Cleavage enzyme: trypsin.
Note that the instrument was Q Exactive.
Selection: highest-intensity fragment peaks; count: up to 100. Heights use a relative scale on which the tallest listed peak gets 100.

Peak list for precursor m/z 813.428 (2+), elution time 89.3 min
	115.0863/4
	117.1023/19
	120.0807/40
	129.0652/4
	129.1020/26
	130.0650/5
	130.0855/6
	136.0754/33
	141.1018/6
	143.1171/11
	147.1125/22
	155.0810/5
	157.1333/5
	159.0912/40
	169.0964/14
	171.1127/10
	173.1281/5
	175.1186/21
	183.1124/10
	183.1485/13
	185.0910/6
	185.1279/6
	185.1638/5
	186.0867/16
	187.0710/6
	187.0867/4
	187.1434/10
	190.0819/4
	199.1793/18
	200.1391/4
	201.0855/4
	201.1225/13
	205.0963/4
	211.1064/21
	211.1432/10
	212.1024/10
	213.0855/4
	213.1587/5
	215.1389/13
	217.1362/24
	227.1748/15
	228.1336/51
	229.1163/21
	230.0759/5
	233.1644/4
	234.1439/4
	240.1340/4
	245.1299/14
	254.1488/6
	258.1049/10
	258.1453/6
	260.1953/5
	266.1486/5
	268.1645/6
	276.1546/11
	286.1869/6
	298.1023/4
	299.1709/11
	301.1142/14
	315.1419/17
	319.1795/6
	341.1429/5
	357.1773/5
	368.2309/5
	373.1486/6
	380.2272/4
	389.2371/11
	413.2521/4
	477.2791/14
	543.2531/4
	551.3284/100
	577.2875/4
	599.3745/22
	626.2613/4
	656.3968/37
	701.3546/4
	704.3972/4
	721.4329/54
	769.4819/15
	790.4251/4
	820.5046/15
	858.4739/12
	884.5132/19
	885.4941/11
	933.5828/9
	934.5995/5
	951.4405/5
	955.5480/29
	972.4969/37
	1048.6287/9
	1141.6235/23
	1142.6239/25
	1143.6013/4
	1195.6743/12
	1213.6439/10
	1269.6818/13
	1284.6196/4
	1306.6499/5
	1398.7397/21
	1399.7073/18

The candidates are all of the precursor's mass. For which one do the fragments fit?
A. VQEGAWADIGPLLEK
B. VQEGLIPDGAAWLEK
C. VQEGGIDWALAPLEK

Option A.

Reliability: 0.99
Ions assigned:
b2	228.1336
imm. W	159.0912
y6	656.3968
y9	955.5480
y1-H2O	129.1020
y10+i	1142.6239
y10	1141.6235
y5	599.3745
y1	147.1125
b2-NH3	211.1064
y8	884.5132
internal-GAW	315.1419
y7	769.4819
y12	1269.6818
y3	389.2371
y2	276.1546
y1-NH3	130.0855
internal-IGP	268.1645
y2-H2O	258.1453
internal-WAD	373.1486
b3	357.1773
a2	200.1391